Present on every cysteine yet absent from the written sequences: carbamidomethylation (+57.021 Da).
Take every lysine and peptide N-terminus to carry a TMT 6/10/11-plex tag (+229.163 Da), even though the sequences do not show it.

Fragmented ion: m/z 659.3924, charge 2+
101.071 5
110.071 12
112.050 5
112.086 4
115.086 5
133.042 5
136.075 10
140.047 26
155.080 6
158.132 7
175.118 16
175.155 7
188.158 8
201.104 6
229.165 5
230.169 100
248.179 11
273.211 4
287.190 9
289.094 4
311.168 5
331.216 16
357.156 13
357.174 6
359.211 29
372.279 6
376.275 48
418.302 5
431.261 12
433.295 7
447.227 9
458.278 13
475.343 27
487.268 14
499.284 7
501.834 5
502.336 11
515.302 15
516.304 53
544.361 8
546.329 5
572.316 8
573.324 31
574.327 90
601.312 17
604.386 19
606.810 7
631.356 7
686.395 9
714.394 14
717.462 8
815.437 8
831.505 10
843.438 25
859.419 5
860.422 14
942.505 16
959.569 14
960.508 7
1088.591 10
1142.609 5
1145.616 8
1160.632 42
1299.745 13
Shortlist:
#1 EQNIEVK [secure, 99%]
Modifications: only the fixed ones
Calculated mass: 1316.7706 Da
Precursor mass error: -0.2 ppm
Share of listed intensity explained: 39%
Bond coverage: 6 of 6
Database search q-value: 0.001
Protein match: Uncharacterized protein (NEMVEDRAFT_v1g242264, A7S1V5)
Measured neutral mass: 1316.770 Da
Peak annotations: imm Q at 101.071; tag ion at 230.169; a1 at 331.216; int(NIE) at 357.174; b1 at 359.211; y1 at 376.275; y2 at 475.343; b2 at 487.268; b3 at 601.312; y3 at 604.386; b4 at 714.394; y4 at 717.462; a5 at 815.437; y5 at 831.505; b5 at 843.438; b6 at 942.505; y6 at 959.569

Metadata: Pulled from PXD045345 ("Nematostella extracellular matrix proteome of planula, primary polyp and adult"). Biological source: Nematostella vectensis. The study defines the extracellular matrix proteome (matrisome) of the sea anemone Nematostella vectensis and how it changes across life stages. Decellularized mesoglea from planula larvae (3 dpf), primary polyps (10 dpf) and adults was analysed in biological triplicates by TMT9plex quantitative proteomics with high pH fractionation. The sample: material: decellularized mesoglea (extracellular matrix). For digestion, trypsin was used. Acquired on Q Exactive.